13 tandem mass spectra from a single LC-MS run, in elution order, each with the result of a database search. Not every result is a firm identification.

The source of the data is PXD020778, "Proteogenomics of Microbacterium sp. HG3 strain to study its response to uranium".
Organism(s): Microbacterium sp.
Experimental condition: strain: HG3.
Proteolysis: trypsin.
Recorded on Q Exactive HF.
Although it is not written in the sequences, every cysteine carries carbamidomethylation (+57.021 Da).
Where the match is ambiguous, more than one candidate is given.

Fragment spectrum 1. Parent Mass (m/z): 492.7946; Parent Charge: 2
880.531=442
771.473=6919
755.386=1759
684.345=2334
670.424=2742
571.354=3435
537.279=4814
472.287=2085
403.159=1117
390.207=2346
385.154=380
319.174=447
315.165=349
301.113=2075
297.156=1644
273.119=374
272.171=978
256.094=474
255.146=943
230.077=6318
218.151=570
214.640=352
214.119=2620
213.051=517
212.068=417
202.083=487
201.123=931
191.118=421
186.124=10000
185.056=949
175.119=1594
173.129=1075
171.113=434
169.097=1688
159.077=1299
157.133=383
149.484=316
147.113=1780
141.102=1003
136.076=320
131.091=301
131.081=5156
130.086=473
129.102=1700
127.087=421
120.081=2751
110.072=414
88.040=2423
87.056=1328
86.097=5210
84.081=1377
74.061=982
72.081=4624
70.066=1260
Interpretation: NVTVVSLPR
Match confidence: confident
Assigned peaks:
70.066  immonium P
72.081  immonium V
74.061  immonium T
86.097  immonium L/I
87.056  a1
173.129  int. VT-CO
175.119  y1
186.124  a2
201.123  int. VT
214.119  b2
255.146  y2-NH3
272.171  y2
297.156  b3-H2O
315.165  b3
472.287  y4
571.354  y5
670.424  y6
771.473  y7
Probably mixed in: DNAFFASGR [z=2] - b2 230.077, b3 301.113, y3 319.174, y4 390.207, y5 537.279, y6 684.345, y7 755.386

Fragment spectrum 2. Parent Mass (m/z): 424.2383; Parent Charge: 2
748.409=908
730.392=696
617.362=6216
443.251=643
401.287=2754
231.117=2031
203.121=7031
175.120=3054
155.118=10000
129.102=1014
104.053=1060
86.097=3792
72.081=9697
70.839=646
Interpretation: VMTDLLR
Match confidence: confident
Assigned peaks:
72.081  immonium V
86.097  immonium L/I
104.053  immonium M
175.120  y1
203.121  a2
231.117  b2
401.287  y3
443.251  int. TDLL
617.362  y5
730.392  y6-H2O
748.409  y6

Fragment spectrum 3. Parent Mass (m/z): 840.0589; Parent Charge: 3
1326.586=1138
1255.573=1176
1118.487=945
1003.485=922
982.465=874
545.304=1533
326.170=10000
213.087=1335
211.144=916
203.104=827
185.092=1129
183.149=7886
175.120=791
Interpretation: ETPIDPGTHMIAHDDLDDATTPR
Match confidence: probable
Assigned peaks:
175.120  y1
203.104  a2
213.087  b2-H2O
326.170  int. PID
545.304  y5
1003.485  y9
1118.487  y10
1255.573  y11
1326.586  y12

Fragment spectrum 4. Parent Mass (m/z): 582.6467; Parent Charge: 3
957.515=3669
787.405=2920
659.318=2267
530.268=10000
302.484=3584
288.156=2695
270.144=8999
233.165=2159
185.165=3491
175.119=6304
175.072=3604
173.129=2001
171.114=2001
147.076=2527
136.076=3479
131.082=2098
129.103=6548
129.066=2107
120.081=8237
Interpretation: SSLLGM[Oxidation]LAGIKEPNSGR
Match confidence: probable
Assigned peaks:
129.066  int. AG
147.076  a2
171.114  int. LG
175.072  b2
175.119  y1
270.144  b3-H2O
288.156  b3
530.268  y5
659.318  y6
787.405  y7
957.515  y9

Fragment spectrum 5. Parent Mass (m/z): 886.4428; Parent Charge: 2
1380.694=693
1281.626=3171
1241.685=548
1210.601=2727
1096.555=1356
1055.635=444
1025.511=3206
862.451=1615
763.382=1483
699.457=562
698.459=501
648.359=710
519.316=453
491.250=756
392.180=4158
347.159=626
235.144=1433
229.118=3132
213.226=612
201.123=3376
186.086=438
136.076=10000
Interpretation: DLYVANAYVDEGTTLK
Match confidence: confident
Assigned peaks:
136.076  immonium Y
186.086  int. AN
201.123  a2
229.118  b2
392.180  b3
491.250  b4
519.316  y5
648.359  y6
763.382  y7
862.451  y8
1025.511  y9
1096.555  y10
1210.601  y11
1281.626  y12
1380.694  y13

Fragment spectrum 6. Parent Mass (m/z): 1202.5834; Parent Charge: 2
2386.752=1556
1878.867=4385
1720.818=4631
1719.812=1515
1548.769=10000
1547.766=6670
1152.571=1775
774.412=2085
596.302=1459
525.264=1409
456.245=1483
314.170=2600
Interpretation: AELAAASAGDPDLAVYDGEVTAAAR
Match confidence: possible
Assigned peaks:
314.170  b3
456.245  b5
596.302  b7-H2O
774.412  y8
1547.766  y15
1548.769  y15 M+1
1719.812  y17

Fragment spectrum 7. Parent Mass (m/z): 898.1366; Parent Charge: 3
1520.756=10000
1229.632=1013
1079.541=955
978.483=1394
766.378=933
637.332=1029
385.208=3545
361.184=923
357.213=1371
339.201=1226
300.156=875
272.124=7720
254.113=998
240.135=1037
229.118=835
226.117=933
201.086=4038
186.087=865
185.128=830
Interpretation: EAALVANFVEKPDLETAKEYIADR
Match confidence: probable
Assigned peaks:
185.128  int. AL
186.087  int. AN
201.086  b2
229.118  int. VE
254.113  b3-H2O
272.124  b3
300.156  int. IAD
357.213  a4
361.184  y3
385.208  b4
637.332  y5
766.378  y6
1520.756  y13

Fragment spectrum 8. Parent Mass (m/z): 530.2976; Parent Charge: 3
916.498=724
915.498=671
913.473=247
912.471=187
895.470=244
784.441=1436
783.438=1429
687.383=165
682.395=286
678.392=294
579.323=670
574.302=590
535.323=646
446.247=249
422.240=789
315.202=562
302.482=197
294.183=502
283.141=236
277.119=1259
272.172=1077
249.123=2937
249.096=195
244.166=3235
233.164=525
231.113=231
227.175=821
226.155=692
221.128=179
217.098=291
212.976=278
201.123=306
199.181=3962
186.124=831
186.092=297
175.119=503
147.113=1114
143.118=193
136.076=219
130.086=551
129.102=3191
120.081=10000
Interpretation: ILFDGKDLLQMAPK
Match confidence: confident
Assigned peaks:
120.081  immonium F
129.102  y1-H2O
130.086  y1-NH3
147.113  y1
186.124  int. GK
199.181  a2
226.155  y2-H2O
227.175  b2
244.166  y2
315.202  y3
446.247  y4
574.302  y5
687.383  y6
783.438  y7-NH3
784.441  y7-NH3 M+1
915.498  y8
916.498  y8 M+1

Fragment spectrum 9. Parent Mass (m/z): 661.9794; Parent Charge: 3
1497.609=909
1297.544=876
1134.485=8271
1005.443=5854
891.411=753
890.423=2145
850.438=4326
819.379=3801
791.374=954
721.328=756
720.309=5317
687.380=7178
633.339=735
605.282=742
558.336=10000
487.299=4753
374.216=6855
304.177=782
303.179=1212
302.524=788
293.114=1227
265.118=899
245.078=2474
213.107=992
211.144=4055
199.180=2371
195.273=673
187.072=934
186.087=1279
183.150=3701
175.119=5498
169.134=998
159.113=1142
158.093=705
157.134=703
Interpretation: FRWDDVADEYEALAQR
Match confidence: confident
Assigned peaks:
158.093  y1-NH3
175.119  y1
187.072  int. AD
245.078  int. DE
265.118  int. EY-CO
293.114  int. EY
303.179  y2
304.177  b2
374.216  y3
487.299  y4
558.336  y5
605.282  b4
687.380  y6
720.309  b5
819.379  b6
850.438  y7
890.423  b7
1005.443  b8
1134.485  b9
1297.544  b10
1497.609  b12

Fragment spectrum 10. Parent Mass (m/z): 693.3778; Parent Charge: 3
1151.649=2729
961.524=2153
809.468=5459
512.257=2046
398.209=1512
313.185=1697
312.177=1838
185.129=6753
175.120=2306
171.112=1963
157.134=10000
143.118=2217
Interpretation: ALLGSADADIQTIALLAEHR
Match confidence: probable
Assigned peaks:
143.118  int. LG-CO
157.134  a2
171.112  int. LG
175.120  y1
185.129  b2
312.177  y2
512.257  y4
809.468  y7
1151.649  y10

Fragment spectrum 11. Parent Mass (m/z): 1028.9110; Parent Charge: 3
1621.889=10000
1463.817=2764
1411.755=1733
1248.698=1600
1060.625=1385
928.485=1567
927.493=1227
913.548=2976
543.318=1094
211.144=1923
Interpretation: IAPHYVKPLETTIPIYSTFSGILSAPLR
Match confidence: possible
Assigned peaks:
211.144  int. PL
543.318  y5
913.548  y9
1060.625  y10
1248.698  y12
1411.755  y13
1463.817  b13
1621.889  y15

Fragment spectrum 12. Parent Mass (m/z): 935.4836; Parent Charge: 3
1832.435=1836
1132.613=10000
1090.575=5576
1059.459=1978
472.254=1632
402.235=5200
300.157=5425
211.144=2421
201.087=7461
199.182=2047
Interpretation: EAVVDEAEGADIVM[Oxidation]VKPAMAFLDVLR
Match confidence: possible
Assigned peaks:
201.087  b2
300.157  b3
1132.613  y10

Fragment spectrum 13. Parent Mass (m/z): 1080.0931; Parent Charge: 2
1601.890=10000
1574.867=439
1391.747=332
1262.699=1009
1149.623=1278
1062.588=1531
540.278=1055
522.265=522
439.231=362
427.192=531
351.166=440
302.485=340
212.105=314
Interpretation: GAGATSIPLELSPFTLVGATTR
Match confidence: possible
Assigned peaks:
427.192  b6-H2O
540.278  b7-H2O
1062.588  y10
1149.623  y11
1262.699  y12
1391.747  y13
1601.890  y15